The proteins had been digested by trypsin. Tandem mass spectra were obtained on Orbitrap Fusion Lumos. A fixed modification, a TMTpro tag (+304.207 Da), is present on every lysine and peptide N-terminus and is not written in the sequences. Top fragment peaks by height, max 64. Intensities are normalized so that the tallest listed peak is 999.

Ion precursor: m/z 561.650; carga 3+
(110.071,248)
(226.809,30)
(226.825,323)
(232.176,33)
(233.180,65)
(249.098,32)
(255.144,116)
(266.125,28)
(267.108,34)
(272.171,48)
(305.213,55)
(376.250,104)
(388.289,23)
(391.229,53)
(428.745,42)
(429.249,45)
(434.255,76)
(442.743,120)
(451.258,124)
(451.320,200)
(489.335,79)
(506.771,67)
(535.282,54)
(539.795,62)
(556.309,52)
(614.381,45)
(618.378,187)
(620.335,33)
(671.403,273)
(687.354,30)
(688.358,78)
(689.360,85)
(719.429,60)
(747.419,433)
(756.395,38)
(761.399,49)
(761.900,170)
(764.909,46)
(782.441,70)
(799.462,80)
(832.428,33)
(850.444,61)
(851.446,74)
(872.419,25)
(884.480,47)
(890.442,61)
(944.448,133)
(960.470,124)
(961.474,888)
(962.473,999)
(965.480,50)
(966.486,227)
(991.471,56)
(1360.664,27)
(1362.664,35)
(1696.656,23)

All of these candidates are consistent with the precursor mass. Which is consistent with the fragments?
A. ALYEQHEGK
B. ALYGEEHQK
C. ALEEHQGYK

ALEEHQGYK, choice C. Matching the b and y ions to the spectrum gives 3 for A, 3 for B and 12 for C.

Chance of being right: 0.99
Interpreted peaks: Imm-H (110.071), whole tag (305.213), b1+ (376.250), b5++ (442.743), y1+ (451.320), b2+ (489.335), b6++ (506.771), b7++ (535.282), y2+ (614.381), b3+ (618.378), y3+ (671.403), a4+ (719.429), b4+ (747.419), y4-NH3+ (782.441), y4+ (799.462), b5+ (884.480)